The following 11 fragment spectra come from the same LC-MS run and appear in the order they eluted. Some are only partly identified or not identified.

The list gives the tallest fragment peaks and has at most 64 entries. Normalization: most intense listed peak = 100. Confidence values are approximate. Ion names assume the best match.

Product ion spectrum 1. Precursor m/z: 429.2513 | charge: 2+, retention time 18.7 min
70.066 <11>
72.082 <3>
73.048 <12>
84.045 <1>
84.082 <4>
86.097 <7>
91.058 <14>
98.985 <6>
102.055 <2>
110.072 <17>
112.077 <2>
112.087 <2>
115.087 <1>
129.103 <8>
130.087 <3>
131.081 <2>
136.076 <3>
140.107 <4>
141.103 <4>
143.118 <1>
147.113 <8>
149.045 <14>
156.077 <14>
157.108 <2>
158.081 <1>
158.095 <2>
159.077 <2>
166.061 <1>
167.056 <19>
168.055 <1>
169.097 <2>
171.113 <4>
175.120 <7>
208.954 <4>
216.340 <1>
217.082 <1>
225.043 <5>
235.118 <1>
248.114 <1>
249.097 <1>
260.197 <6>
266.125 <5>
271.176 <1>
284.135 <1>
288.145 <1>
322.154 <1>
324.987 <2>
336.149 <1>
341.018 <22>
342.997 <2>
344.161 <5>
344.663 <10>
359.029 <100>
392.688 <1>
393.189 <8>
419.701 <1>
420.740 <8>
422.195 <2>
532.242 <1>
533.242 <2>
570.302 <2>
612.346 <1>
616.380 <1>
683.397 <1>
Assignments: no ion series assigned
Possible peptides: not identified
Measured neutral mass: 856.488 Da

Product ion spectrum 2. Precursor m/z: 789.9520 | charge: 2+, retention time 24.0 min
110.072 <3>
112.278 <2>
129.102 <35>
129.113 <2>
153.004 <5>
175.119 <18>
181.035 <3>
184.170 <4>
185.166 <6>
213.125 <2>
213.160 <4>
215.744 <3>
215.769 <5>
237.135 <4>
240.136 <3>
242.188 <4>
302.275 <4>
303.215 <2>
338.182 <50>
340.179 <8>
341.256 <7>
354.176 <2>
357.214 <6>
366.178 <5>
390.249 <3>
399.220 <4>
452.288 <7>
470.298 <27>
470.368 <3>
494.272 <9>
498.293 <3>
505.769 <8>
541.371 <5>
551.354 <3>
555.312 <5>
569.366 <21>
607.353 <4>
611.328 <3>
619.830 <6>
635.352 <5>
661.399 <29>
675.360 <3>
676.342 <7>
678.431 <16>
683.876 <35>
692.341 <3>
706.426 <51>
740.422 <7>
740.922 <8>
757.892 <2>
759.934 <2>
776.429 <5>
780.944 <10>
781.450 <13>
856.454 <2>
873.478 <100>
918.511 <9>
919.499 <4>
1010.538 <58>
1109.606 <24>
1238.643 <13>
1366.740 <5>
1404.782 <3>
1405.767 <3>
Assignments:
873.478 y8
1010.538 y9
706.426 b6
683.876 y12++
661.399 y6
470.298 b4
1109.606 y10
569.366 b5
175.119 y1
678.431 a6
1238.643 y11
781.450 p-H2O++ isotope
780.944 p-H2O++
494.272 internal KQ(deam)VH
918.511 b8
505.769 y9++
740.922 y13++ isotope
341.256 b3
740.422 y13++
452.288 b4-H2O
185.166 a2
357.214 internal KQ(deam)V
619.830 y11++
776.429 y7
1366.740 y12
366.178 internal Q(deam)VH
541.371 a5
555.312 y10++
242.188 internal LK
237.135 internal VH
213.160 b2
675.360 y12-NH3++
390.249 y3
1404.782 b13
110.072 Imm-H
551.354 b5-H2O
303.215 y2
129.113 Imm-R
856.454 y8-NH3
Possible peptides:
1) VLKQ(deam)VHPDTGISKR (very high)
Mass error: +0.3 ppm; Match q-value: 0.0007; Measured neutral mass: 1577.889 Da

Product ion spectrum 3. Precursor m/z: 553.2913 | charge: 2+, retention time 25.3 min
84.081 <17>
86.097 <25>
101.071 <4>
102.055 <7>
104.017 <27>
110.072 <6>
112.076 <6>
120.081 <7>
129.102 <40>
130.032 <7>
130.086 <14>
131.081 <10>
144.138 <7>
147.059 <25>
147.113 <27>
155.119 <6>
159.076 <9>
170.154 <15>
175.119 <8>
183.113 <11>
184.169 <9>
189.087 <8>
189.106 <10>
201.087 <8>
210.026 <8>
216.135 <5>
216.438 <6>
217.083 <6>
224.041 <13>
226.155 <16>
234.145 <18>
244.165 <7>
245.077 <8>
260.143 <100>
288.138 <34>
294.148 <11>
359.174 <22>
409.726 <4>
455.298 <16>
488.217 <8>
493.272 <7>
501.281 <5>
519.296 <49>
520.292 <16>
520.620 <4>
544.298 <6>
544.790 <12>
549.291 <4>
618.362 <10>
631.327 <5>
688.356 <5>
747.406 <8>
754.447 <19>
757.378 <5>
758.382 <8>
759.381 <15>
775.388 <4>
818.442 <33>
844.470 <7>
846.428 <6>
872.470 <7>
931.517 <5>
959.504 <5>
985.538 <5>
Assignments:
260.143 a2
519.296 y4
129.102 y1-H2O
288.138 b2
818.442 y7
147.113 y1
147.059 a1
86.097 Imm-L/I
359.174 b3
754.447 y7-CH4SO
84.081 Imm-K-NH3
226.155 internal PK
455.298 y4-CH4SO
130.086 y1-NH3
294.148 y2
618.362 y5
747.406 y6
488.217 b4
201.087 internal AE
102.055 Imm-E
931.517 y8
501.281 y4-H2O
409.726 y7++
Possible peptides:
1) C(pam)LAEVPKM(ox)K (high)
Mass error: +0.8 ppm; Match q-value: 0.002; Measured neutral mass: 1104.568 Da

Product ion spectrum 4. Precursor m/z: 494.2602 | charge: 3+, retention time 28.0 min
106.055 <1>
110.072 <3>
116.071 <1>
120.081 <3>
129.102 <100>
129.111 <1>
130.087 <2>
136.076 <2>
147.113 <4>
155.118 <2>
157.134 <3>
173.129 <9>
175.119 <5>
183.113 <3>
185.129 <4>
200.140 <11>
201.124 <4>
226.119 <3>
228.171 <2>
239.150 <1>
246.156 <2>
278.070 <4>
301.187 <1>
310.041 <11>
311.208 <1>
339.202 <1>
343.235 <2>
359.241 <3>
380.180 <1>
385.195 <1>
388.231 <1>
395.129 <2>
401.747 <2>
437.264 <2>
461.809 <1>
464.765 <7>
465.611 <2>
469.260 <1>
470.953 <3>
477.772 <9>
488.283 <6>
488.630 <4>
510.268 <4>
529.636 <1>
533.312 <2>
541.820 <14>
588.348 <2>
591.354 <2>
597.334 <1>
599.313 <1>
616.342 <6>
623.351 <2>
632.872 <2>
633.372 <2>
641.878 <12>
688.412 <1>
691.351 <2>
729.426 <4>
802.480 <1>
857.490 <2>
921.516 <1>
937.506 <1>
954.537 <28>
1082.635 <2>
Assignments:
510.268 y4
110.072 Imm-H
623.351 y5
136.076 Imm-Y
246.156 y2
691.351 y12++
380.180 b7++
921.516 y8
Possible peptides:
1) VDAHHAQVIYTRA (high)
Mass error: +0.3 ppm; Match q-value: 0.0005; Measured neutral mass: 1479.759 Da; Termini: one end was not made by the enzyme

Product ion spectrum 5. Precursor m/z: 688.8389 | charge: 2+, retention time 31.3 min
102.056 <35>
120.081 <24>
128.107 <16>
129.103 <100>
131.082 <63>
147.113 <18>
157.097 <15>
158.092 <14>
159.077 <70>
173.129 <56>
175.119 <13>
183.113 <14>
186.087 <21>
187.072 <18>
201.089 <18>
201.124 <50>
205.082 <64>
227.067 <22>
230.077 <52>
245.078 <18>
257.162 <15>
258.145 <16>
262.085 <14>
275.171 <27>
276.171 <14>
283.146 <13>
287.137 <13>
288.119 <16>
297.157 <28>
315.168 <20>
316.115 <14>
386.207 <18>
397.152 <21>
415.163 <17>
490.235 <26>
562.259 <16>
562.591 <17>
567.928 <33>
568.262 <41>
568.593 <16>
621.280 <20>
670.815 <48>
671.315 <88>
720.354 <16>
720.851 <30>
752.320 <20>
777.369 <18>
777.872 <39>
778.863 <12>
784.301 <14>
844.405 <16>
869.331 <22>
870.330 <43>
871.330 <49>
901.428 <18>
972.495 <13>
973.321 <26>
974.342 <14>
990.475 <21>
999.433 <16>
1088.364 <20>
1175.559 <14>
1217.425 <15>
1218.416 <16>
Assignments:
205.082 y2
173.129 a2
201.124 b2
102.056 Imm-E
297.157 b3-H2O
990.475 y10
315.168 b3
386.207 b4
187.072 y2-H2O
844.405 y8-H2O
1175.559 y12
316.115 y3-H2O
183.113 b2-H2O
Possible peptides:
1) VTNAGAKLSAEEDA picked at isotope +1 (low)
Measured neutral mass: 1375.663 Da (M+1 peak)

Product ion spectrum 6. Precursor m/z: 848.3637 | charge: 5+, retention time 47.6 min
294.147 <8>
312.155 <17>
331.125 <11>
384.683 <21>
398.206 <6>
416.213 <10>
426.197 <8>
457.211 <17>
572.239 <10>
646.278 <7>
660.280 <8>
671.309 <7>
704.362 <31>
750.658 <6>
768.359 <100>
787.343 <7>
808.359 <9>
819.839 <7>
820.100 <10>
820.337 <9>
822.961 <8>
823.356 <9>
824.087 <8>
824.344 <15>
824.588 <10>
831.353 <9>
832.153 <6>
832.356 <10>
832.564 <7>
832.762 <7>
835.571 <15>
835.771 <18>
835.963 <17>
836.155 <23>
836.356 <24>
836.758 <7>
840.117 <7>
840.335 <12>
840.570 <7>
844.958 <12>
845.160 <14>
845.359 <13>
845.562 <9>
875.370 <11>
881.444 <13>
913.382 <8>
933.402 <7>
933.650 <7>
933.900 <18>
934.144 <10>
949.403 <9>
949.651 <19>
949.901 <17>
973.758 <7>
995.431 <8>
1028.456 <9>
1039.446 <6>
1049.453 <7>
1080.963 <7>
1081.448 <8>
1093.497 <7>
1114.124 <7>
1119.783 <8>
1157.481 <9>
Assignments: no ion series assigned
Possible peptides: unidentified
Measured neutral mass: 4236.782 Da

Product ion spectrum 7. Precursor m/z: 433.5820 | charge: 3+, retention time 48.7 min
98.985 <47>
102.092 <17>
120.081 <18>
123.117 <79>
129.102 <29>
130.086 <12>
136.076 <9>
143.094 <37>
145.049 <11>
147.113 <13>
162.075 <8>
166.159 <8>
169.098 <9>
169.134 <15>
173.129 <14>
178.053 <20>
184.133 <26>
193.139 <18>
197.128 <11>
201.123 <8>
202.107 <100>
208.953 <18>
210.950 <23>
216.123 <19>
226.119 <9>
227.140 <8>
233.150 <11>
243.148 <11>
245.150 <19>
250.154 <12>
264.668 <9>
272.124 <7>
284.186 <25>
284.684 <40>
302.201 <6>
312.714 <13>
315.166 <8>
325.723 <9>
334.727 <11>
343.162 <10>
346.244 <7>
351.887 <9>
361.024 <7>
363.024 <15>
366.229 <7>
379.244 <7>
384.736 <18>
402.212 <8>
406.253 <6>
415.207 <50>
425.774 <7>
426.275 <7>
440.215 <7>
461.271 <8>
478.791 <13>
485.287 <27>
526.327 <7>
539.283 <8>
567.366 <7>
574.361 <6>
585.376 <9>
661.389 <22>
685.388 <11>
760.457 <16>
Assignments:
129.102 y1-H2O
661.389 y6
760.457 y7
478.791 y9++
147.113 y1
130.086 y1-NH3
343.162 b4
461.271 y4
315.166 a4
539.283 b6
440.215 b5
272.124 b3
346.244 y3
574.361 y5
Possible peptides:
1) N(deam)GVAPVVSLDAKK (high)
Mass error: +0.0 ppm; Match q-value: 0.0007; Measured neutral mass: 1297.724 Da

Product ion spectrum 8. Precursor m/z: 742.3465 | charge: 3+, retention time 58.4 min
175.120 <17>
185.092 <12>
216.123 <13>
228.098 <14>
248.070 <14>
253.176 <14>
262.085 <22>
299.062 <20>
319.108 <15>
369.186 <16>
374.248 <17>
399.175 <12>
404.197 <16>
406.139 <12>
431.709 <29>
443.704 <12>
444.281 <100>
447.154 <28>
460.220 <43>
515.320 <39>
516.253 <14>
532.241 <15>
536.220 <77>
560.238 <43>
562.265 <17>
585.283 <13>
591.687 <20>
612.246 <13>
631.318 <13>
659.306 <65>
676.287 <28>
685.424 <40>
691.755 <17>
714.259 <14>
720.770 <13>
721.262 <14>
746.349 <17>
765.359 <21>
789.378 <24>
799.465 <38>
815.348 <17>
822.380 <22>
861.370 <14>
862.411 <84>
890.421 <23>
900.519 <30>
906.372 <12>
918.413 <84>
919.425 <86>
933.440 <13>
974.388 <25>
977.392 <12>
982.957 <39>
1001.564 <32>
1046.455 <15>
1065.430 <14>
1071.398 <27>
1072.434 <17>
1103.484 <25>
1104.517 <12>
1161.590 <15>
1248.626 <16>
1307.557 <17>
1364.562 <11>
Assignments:
444.281 y4
659.306 b6
460.220 internal LVSC(cam)
560.238 b5
685.424 y7
515.320 y5
799.465 y8
1001.564 y10
900.519 y9
447.154 b4
1248.626 y12
319.108 internal SC(cam)A
532.241 a5
1161.590 y11
406.139 internal SC(cam)AS
906.372 b8
185.092 b2
Possible peptides:
1) PSM(ox)DLVSC(cam)ASC(cam)TTNGLAPTVK (very high)
Mass error: +0.1 ppm; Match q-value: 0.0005; Measured neutral mass: 2224.018 Da; Termini: one end was not made by the enzyme

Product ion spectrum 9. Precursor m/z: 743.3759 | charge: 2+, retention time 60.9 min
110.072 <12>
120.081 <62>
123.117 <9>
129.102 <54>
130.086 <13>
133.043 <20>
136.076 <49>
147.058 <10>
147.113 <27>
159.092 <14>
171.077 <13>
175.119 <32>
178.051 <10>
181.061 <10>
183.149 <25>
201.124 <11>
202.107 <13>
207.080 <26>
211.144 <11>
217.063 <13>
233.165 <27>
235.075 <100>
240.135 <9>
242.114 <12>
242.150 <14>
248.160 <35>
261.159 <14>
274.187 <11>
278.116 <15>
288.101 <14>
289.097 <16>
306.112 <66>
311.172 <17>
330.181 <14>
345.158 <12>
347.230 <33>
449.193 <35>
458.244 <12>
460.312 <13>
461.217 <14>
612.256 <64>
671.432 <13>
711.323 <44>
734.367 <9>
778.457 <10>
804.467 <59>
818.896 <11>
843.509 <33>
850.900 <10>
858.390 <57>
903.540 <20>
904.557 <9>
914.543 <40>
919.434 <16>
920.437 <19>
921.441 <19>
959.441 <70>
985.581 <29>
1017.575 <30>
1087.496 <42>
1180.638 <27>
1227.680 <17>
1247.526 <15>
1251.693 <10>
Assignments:
235.075 b2
306.112 b3
804.467 y7
129.102 y1-H2O
136.076 Imm-Y
248.160 y2
347.230 y3
1017.575 y9
147.113 y1
1180.638 y10
207.080 a2
903.540 y8
278.116 a3
288.101 b3-H2O
217.063 b2-H2O
171.077 b2-CH4SO
130.086 y1-NH3
460.312 y4
458.244 internal GC(pam)LI
242.114 b3-CH4SO
345.158 internal GC(pam)L
734.367 p-H2O++
Possible peptides:
1) M(ox)SAYNVGC(pam)LIVTK (moderate)
Measured neutral mass: 1484.737 Da

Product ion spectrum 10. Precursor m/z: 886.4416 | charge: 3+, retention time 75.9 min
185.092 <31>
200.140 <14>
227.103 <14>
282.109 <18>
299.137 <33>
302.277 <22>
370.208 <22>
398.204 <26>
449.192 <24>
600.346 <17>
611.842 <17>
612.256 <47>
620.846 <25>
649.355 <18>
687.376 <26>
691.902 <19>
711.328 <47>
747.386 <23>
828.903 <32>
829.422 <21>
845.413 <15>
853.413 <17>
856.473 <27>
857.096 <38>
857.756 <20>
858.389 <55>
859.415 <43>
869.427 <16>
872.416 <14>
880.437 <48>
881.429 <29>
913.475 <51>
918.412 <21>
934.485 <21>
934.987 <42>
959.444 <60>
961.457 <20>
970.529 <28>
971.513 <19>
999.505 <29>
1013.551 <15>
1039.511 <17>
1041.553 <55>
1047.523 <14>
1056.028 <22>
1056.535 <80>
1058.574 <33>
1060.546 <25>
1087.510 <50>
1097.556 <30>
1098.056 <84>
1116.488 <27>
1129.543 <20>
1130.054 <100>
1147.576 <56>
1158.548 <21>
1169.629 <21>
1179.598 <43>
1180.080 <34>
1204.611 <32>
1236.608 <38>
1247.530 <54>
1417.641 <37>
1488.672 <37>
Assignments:
1130.054 y19++ isotope
1056.535 y18++ isotope
913.475 y9
934.987 y16++ isotope
299.137 b3
185.092 b2
398.204 b4
687.376 y7
1060.546 y10
1056.028 y18++
370.208 a4
934.485 y16++
1129.543 y19++
282.109 b3-NH3
600.346 y6
1047.523 y18-NH3++
Possible peptides:
1) SPNVM(ox)NEVLYRFEFPESPGALSR picked at isotope +2 (moderate)
2) SPNVM(ox)N(deam)EVLYRFEFPESPGALSR picked at isotope +1 (very low)
Deamidation and a 13C precursor both add about 1 Da.
Measured neutral mass: 2656.303 Da (M+2 peak)

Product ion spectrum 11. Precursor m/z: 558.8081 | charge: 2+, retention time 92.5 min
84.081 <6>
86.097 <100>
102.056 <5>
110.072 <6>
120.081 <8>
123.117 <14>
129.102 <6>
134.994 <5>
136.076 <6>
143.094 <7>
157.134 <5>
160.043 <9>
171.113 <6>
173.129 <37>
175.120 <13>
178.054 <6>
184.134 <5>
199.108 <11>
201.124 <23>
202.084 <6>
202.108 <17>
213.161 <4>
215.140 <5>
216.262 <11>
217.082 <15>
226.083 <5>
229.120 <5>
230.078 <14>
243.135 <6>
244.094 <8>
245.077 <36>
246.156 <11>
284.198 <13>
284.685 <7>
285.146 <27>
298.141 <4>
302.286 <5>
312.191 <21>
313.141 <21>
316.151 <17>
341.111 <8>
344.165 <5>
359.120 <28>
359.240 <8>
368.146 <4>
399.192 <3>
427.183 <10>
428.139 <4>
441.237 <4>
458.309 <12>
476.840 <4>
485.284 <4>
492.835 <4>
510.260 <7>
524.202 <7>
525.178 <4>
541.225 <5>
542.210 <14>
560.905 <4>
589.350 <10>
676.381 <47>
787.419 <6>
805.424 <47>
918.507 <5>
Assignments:
86.097 Imm-L/I
676.381 y6
805.424 y7
312.191 b3
217.082 internal ES
175.120 y1
284.198 a3
458.309 y4
199.108 b2
246.156 y2
589.350 y5
359.240 y3
510.260 b5-H2O
243.135 internal LE
787.419 y7-H2O
171.113 a2
918.507 y8
215.140 internal LE-CO
102.056 Imm-E
213.161 internal VL
441.237 b4
Possible peptides:
1) (fo)-VALESMVLAR (high)
Mass error: +0.7 ppm; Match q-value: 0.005; Measured neutral mass: 1115.602 Da

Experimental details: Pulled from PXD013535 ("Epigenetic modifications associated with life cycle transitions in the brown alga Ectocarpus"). The analysed material came from Ectocarpus siliculosus. Sample conditions: strain: Ec32; material: histones from isolated nuclei; extract: acid-extracted histones, SDS-PAGE gel band, protease digest. Proteins were proteolysed with trypsin. Instrument and fragmentation method: Q Exactive HF-X, HCD.